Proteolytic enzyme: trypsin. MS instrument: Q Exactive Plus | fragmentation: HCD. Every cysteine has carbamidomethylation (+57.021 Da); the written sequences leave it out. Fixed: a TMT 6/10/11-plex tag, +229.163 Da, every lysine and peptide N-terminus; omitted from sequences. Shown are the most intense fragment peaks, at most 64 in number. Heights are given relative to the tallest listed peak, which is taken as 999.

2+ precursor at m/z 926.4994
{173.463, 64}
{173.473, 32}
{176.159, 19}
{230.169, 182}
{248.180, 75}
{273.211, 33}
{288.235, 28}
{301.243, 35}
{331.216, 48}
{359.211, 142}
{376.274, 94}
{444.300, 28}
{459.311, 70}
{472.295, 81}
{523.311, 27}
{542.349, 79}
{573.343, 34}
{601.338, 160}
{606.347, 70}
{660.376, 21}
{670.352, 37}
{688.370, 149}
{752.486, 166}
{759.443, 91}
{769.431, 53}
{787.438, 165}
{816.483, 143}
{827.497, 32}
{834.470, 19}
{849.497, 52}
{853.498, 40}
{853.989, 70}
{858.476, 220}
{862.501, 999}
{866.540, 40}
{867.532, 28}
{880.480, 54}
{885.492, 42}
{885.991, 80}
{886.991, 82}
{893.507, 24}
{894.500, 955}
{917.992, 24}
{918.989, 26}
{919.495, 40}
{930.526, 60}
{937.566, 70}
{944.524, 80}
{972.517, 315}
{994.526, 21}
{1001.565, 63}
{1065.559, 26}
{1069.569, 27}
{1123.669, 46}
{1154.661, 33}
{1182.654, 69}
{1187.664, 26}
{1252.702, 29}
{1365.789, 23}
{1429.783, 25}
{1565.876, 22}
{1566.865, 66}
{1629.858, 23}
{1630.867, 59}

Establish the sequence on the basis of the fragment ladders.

For the precursor at m/z 926.4994 in charge state 2+, the neutral mass is 1850.984 Da.

From a start of water plus a proton (19.018), the y ions read from the C-terminal end:
y1 376.274: +357.256 = K(+229.16)
y2 523.311: +147.037 = M(+15.99)
y? 880.480: +357.169 = a stretch of undetermined residues
y? 994.526: +114.046 = N
y? 1065.559: +71.033 = A
What is left from the last y ion to MH+: 786.43 = a stretch of undetermined residues

Here is the b series, read from the N-terminus and starting from a proton (1.007):
b1 359.211: +358.204 = E with the terminal +229.16
b2 472.295: +113.084 = L/I
b3 601.338: +129.043 = E
b4 688.370: +87.032 = S
b5 787.438: +99.068 = V
b6 858.476: +71.038 = A
b7 972.517: +114.041 = N
b8 1069.569: +97.052 = P
b9 1182.654: +113.085 = L/I
Between the last b ion and the whole peptide (MH+ - H2O): 651.33 = a stretch of undetermined residues

Given the precursor mass, the b ion at 1182.654 and the y ion at 523.311 break bonds that are 147.03 apart: M(+15.99)

Peptide matched to the spectrum: ELESVANPIM[Oxidation]M[Oxidation]K, computed mass 1850.989 Da. The masses do not tell L from I, so that choice is not read from the ladders.

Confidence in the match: confident
Explained peaks:
mz,ion
230.169,intact tag
331.216,a1
359.211,b1
376.274,y1
444.300,a2
459.311,y2-CH4SO
472.295,b2
523.311,y2
573.343,a3
601.338,b3
606.347,y3-CH4SO
660.376,a4
688.370,b4
759.443,a5
769.431,b5-H2O
787.438,b5
816.483,y5-CH4SO
858.476,b6
880.480,y5
894.500,parent-CH4SO 2+
917.992,parent-NH3 2+
930.526,y6-CH4SO
944.524,a7
972.517,b7
994.526,y6
1001.565,y7-CH4SO
1065.559,y7
1069.569,b8
1154.661,a9
1182.654,b9
1187.664,y9-CH4SO
1429.783,y11-CH4SO